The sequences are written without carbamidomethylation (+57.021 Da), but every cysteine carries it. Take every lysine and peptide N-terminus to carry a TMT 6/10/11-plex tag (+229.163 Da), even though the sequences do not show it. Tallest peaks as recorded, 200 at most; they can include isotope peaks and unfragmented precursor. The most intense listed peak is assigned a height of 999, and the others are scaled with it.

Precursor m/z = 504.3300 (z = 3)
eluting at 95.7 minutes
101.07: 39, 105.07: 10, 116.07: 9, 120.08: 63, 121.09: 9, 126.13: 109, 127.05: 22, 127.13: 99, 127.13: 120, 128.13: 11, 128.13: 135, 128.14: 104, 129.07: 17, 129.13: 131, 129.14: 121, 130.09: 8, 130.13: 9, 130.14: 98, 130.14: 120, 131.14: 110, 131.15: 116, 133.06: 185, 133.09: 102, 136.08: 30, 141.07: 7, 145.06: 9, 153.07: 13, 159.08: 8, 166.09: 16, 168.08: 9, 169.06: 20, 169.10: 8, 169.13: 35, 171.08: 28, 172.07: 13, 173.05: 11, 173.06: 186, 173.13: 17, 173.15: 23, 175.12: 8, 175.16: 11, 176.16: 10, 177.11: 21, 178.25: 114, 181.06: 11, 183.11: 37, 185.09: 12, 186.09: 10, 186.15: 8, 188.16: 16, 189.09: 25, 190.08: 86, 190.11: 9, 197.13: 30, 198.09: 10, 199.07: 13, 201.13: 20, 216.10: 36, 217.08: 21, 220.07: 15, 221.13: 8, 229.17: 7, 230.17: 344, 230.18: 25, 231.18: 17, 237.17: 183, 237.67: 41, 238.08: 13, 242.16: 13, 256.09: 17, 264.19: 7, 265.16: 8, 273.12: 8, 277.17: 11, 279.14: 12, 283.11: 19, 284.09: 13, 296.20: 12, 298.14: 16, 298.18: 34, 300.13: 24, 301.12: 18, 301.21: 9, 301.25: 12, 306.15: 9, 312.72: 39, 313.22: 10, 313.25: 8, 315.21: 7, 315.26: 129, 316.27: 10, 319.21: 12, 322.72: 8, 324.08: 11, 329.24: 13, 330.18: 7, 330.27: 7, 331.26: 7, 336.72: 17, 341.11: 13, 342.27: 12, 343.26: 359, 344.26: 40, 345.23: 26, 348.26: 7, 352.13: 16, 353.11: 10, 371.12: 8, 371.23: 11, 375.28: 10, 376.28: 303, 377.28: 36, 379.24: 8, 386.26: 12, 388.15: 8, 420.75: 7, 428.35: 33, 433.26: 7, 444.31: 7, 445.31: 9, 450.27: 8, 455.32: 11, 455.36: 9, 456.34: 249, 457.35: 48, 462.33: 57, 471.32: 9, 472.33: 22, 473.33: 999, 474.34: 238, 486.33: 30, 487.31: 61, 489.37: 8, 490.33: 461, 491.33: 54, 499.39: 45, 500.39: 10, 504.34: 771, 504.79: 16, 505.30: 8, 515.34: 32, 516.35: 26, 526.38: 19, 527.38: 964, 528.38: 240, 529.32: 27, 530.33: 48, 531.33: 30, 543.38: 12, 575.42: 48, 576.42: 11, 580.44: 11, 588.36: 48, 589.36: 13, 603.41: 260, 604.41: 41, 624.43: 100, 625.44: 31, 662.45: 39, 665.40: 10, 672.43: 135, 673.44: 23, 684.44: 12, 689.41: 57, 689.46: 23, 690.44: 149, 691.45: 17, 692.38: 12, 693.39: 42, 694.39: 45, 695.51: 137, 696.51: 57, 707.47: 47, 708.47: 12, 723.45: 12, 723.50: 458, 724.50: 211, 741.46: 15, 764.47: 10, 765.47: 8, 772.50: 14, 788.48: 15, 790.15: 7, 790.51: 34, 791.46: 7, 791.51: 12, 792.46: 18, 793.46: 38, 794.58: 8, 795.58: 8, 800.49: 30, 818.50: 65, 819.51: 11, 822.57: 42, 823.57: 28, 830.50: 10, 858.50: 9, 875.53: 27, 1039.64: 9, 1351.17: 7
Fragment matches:
mz,ion
376.28,y1
473.33,y2
237.17,y2 2+
588.36,y3
689.41,y4
788.48,y5
343.26,b1
456.34,b2
527.38,b3
624.43,b4
723.50,b5
822.57,b6
455.32,y2-H2O
315.26,a1
428.35,a2
499.39,a3
695.51,a5
794.58,a6
169.10,internal AP
169.13,internal PV-CO
173.13,internal VT-CO
183.11,internal VT-H2O
189.09,internal TD-CO
197.13,internal PV
199.07,internal TD-H2O
201.13,internal VT
217.08,internal TD
296.20,internal PVV
230.17,cleaved tag
126.13,reporter
127.13,reporter
127.13,reporter
128.13,reporter
128.13,reporter
128.14,reporter
129.13,reporter
129.14,reporter
130.13,reporter
130.14,reporter
130.14,reporter
131.14,reporter
131.15,reporter
231.18,cleaved tag iso1
237.67,y2 2+ iso1
316.27,a1 iso1
344.26,b1 iso1
377.28,y1 iso1
457.35,b2 iso1
474.34,y2 iso1
500.39,a3 iso1
528.38,b3 iso1
589.36,y3 iso1
625.44,b4 iso1
696.51,a5 iso1
724.50,b5 iso1
795.58,a6 iso1
823.57,b6 iso1
Ranking:
#1 LLAPVVTDPK, favoured, 80%
#2 LIAPVVTDPK, outside chance, 20%
I/L variants: identical fragment masses.
Observed mass: 1509.968 Da

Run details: Sampled organism(s): Desulfitobacterium hafniense DCB-2. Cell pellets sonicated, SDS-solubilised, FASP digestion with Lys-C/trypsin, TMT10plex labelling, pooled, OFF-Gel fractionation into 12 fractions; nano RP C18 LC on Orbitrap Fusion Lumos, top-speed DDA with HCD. Sample conditions: strain: DCB-2; material: cells; extract: OFF-Gel peptide fraction; fraction: 06. Proteolysis was carried out with trypsin. Acquisition details: instrument Orbitrap Fusion Lumos, fragmentation HCD.